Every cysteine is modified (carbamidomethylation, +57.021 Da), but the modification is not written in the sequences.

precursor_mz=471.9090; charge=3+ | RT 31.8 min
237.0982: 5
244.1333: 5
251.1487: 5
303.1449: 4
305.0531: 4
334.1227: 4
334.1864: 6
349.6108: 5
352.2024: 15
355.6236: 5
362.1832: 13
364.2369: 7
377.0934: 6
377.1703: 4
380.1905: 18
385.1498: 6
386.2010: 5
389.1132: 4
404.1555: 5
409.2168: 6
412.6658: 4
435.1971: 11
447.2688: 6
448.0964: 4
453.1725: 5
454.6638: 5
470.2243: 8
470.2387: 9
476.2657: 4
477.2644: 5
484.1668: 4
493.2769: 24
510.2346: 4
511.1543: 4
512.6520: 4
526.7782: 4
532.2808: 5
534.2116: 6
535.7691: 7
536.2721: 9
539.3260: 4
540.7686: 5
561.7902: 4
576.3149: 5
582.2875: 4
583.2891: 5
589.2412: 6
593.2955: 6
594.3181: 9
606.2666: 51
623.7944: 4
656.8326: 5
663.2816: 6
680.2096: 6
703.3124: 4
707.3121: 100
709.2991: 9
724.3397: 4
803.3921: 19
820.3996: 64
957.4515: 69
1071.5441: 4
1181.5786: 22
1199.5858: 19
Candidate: TIEIHLTGNMER
Estimated probability: 99%
Modified residues: none
Molecular formula: C59H100N18O20S
Calculated mass: 1412.7082 Da
Share of listed intensity explained: 67%
Bonds covered: 8 of 11
Neutral mass: 1412.705 Da
Explained peaks:
y3: 435.1971
y5: 606.2666
y6: 707.3121
y7: 820.3996
y8: 957.4515
y9²⁺: 535.7691
y10: 1199.5858
y11²⁺: 656.8326
b5: 594.3181
y5-NH3: 589.2412
y8-H2O²⁺: 470.2243
y9-H2O²⁺: 526.7782
y10-H2O: 1181.5786
b5-H2O: 576.3149
IH internal: 251.1487
EIH-H2O internal: 362.1832
EIH internal: 380.1905
LTGN internal: 386.2010
TGNM internal: 404.1555
HLTG internal: 409.2168
IEIH internal: 493.2769
y9²⁺ 13C: 536.2721

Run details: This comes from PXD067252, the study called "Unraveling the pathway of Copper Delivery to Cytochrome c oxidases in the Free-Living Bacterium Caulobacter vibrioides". Derived from Caulobacter vibrioides NA1000. Recorded for this sample: strain: NA1000; material: whole cells. Digestion protease: trypsin. Measurements were performed with timsTOF Pro as the instrument.